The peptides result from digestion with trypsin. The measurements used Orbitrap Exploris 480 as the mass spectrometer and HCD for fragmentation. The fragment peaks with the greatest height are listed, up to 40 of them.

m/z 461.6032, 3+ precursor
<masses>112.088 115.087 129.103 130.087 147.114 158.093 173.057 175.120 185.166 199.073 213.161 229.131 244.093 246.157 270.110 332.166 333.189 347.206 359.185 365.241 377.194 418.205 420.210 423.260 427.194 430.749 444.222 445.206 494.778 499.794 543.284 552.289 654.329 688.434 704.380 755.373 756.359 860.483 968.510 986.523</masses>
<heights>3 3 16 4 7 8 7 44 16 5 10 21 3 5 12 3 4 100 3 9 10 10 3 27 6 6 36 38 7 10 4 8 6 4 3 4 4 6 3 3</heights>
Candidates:
1) DLRPGDTVVVRR: highly likely, 90%
Elemental formula: C58H103N21O18; Precursor mass error: +6.3 ppm; Matched intensity: 23%; Bond coverage: 5 of 11; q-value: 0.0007; Order taken from the database: L2-R3, P4-D6, V8-R11
Interpreted peaks: 175.120 is y1, 365.241 is y6++, 499.794 is y9++, 423.260 is y11+++, 654.329 is b6, 755.373 is b7, 158.093 is y1-NH3, 112.088 is immonium R-NH3